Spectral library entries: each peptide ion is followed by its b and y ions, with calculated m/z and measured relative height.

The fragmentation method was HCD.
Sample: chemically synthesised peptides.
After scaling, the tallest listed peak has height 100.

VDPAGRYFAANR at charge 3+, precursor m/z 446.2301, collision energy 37
{175.119, 21}[y1] {215.103, 13}[b2] {289.162, 3}[y2]
{360.199, 8}[y3] {431.236, 14}[y4] {449.238, 2}[y7^2+]
{477.749, 27}[y8^2+] {513.267, 100}[y9^2+] {561.794, 79}[y10^2+]
{578.305, 13}[y5] {619.307, 2}[y11^2+] {741.368, 18}[y6]

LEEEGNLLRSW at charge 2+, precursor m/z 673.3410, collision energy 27
{205.097, 10}[y1] {243.134, 71}[b2] {292.129, 21}[y2]
{372.177, 18}[b3] {423.235, 1}[y7^2+] {448.230, 43}[y3]
{501.219, 8}[b4] {527.780, 3}[b9^2+] {552.278, 6}[y9^2+]
{561.314, 46}[y4] {571.296, 4}[b10^2+] {616.799, 3}[y10^2+]
{672.284, 5}[b6] {674.398, 25}[y5] {785.368, 7}[b7]
{788.441, 18}[y6] {845.463, 72}[y7] {898.452, 2}[b8]
{974.505, 54}[y8] {1054.553, 19}[b9] {1103.548, 100}[y9]
{1141.585, 6}[b10] {1232.591, 17}[y10]

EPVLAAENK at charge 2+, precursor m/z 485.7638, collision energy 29
{147.113, 3}[y1] {227.103, 2}[b2] {261.156, 24}[y2]
{323.182, 4}[y6^2+] {326.171, 1}[b3] {372.716, 2}[y7^2+]
{390.198, 10}[y3] {421.243, 32}[y8^2+] {461.235, 58}[y4]
{532.273, 100}[y5] {645.357, 55}[y6] {744.425, 24}[y7]